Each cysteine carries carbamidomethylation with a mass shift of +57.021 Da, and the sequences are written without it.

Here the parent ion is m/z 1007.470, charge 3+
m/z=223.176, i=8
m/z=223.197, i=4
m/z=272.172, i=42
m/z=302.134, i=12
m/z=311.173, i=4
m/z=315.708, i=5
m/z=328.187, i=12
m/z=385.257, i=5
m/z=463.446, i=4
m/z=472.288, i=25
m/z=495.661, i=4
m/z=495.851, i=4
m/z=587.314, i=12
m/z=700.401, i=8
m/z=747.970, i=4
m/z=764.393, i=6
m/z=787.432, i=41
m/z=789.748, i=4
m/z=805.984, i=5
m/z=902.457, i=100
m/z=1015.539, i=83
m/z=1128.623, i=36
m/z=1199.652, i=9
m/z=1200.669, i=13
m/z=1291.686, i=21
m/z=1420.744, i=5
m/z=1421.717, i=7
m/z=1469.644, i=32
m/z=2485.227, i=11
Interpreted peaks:
ion	m/z
y2 +PR	272.172
y3 +I	385.257
y4 +S	472.288
y5 +D	587.314
y6 +I	700.401
y7 +S	787.432
y8 +D	902.457
y9 +L	1015.539
y10 +L	1128.623
y11 +Y	1291.686
y12 +E	1420.744
b7	764.393
b13	1469.644
Shortlist:
- VAIDDHINNM[Oxidation]SNEMEYLLDSIDSIPR | 95%
Elemental formula: C127H202N34O47S2 | Monoisotopic mass: 3019.3903 Da | Share of listed intensity explained: 79% | Bonds covered: 13 of 25 | Source protein: Uncharacterized protein (NVIE_001800, A0A060HFJ9) | Protein positions: 45-70 | Order not shown by the fragments: V1-I7, N8-E13, P25-R26

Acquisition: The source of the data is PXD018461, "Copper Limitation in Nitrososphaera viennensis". Organism: Nitrososphaera viennensis EN76. Biomass filtered, bead-beating lysis, TRIzol protein extraction, methanol/acetone wash, in-solution Lys-C/trypsin digestion, desalting; 0.5 µg peptides on EASY-Spray C18, label-free DDA HCD on Q Exactive Plus. Experimental condition: strain: EN76; material: cells; treatment: copper limitation (TETA chelator); time: 13 days; extract: TRIzol protein extract. The digestion used trypsin. The instrument used was Q Exactive Plus. Charge deconvolution was applied to those fragments whose charge was readable.